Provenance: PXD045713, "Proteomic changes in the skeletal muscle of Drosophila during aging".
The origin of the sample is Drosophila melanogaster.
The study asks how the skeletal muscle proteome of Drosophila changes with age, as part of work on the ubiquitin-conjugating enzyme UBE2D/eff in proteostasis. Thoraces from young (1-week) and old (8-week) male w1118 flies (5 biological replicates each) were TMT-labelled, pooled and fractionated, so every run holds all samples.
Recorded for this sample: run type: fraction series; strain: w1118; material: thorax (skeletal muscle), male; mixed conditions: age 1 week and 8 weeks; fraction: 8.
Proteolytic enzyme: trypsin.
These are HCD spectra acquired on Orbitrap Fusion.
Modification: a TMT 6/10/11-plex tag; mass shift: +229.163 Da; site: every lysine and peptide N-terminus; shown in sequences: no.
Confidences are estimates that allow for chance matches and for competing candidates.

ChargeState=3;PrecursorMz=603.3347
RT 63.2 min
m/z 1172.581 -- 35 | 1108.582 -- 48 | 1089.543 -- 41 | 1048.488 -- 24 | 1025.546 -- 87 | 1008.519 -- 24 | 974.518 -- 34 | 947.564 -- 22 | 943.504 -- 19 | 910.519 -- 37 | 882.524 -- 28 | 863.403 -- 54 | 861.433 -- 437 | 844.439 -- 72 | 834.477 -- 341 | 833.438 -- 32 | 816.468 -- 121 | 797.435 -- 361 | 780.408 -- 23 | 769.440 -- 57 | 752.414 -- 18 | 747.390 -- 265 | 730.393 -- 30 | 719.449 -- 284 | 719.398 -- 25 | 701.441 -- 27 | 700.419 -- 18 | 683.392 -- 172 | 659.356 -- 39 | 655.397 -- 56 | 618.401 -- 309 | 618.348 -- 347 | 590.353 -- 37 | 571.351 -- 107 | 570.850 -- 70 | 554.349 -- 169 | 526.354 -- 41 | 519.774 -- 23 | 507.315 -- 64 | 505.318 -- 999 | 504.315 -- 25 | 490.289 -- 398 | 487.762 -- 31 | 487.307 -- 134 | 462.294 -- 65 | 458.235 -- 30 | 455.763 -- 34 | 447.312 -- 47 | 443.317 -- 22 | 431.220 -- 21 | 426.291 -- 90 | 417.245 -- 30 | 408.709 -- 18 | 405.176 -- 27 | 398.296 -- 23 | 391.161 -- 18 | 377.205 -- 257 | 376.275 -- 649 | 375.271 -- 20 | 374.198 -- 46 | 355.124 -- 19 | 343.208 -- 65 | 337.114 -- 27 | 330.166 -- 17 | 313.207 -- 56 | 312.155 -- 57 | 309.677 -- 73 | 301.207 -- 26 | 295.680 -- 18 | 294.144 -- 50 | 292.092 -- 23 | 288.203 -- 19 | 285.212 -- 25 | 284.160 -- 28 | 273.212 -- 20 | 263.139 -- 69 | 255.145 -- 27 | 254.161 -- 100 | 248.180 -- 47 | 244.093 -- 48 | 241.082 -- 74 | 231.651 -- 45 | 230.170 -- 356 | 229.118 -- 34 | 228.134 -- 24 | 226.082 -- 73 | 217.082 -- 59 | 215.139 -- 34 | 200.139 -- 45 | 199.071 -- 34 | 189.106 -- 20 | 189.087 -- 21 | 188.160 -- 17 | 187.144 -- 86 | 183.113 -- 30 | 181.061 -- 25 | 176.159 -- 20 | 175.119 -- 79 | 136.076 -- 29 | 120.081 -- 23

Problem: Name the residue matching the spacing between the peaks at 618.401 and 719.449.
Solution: Between the peaks lies a gap of 101.048, matching threonine (T), for which the residue mass is 101.048.

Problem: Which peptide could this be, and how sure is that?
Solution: M[+15.9949]LQENIDTLEK
Reliability: confident

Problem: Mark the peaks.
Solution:
376.275,y1+
505.318,y2+
618.401,y3+
719.449,y4+
834.477,y5+
947.564,y6+
377.205,b1+
490.289,b2+
618.348,b3+
747.390,b4+
861.433,b5+
974.518,b6+
1089.543,b7+
487.307,y2-H2O+
701.441,y4-H2O+
816.468,y5-H2O+
426.291,b2-CH4SO+
554.349,b3-CH4SO+
683.392,b4-CH4SO+
797.435,b5-CH4SO+
910.519,b6-CH4SO+
1025.546,b7-CH4SO+
1172.581,b8-H2O+
462.294,a2+
590.353,a3+
719.398,a4+
833.438,a5+
187.144,TL-CO internal
189.087,DT-CO internal
199.071,DT-H2O internal
200.139,NI-CO internal
215.139,TL internal
217.082,DT internal
226.082,EN-H2O internal
228.134,NI internal
229.118,ID internal
244.093,EN internal
312.155,IDT-H2O internal
330.166,IDT internal
230.170,cleaved tag

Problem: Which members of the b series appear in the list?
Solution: b1, b2, b3, b4, b5, b6 and b7.

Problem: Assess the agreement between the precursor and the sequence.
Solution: Calc. m/z 603.3340, error +1.1 ppm.

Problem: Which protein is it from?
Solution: long-chain-fatty-acid--CoA ligase (Acsl, A0A0B4KFE4), residues 92 to 102 (shared; other genes: 2).